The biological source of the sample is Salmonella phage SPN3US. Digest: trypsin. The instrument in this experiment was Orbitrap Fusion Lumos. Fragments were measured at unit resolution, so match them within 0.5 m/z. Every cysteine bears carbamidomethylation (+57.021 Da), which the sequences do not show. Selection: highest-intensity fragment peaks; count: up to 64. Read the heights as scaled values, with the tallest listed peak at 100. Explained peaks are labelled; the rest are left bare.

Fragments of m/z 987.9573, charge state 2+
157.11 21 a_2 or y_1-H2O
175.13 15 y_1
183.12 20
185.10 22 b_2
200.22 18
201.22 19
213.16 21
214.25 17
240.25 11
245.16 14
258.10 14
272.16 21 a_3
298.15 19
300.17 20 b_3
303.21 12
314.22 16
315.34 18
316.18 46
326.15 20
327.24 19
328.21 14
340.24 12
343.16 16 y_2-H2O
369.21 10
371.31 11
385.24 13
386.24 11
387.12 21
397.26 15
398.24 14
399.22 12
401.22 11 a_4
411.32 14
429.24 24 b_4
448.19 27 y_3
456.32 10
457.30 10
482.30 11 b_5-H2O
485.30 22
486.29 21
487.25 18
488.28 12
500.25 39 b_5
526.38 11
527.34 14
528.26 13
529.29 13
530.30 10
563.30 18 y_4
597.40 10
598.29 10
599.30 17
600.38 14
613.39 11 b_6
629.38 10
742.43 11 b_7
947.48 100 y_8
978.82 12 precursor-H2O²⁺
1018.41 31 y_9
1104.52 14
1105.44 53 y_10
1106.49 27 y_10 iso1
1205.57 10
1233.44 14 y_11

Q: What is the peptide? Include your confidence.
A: {"AIDEALEQSAPATDDSWR": "99%"}

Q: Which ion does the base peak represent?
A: m/z: 947.48 | Ion: y_8 | Description: the last 8 residues (PATDDSWR), charge 1+

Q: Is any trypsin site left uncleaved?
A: There are none.

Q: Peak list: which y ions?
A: y1, y3, y4, y8, y9, y10 and y11.